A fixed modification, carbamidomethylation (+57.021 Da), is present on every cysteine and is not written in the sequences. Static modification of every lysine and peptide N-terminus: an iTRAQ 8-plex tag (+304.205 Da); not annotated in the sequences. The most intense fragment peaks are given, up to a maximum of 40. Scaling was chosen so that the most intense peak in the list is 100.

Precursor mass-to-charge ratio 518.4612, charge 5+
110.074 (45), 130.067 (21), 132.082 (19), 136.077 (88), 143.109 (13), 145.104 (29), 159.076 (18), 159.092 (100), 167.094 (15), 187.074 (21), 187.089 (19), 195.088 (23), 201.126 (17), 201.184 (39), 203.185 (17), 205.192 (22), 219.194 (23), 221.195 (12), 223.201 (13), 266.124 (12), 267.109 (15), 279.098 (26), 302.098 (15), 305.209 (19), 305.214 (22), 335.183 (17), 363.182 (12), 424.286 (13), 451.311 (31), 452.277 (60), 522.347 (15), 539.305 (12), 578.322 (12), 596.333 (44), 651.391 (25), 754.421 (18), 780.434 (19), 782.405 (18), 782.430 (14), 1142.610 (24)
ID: FSGWYDADLSPAGHEEAK [99%]
Precursor mass error: -4.2 ppm | Intensity explained: 55% | Bonds covered: 9 of 17 | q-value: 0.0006 | Species: Felis catus | Observed mass: 2587.270 Da | Stretches of unproven order: Y5-S10, P11-H14
Fragment matches: imm. H (110.074), imm. Y (136.077), imm. W (159.092), internal-AGH (266.124), internal-DAD (302.098), cleaved tag (305.209), a1+ (424.286), y1+ (451.311), b1+ (452.277), y2+ (522.347), b2+ (539.305), b3-H2O+ (578.322), b3+ (596.333), y3+ (651.391), y4+ (780.434), b4+ (782.405), y8+ (1142.610)

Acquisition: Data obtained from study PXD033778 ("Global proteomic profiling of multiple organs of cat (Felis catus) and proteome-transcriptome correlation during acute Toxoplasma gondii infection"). Organism(s): Felis catus. The sample: time: 7 days post-infection. Peptides were generated by digestion with trypsin. Instrument: TripleTOF 5600.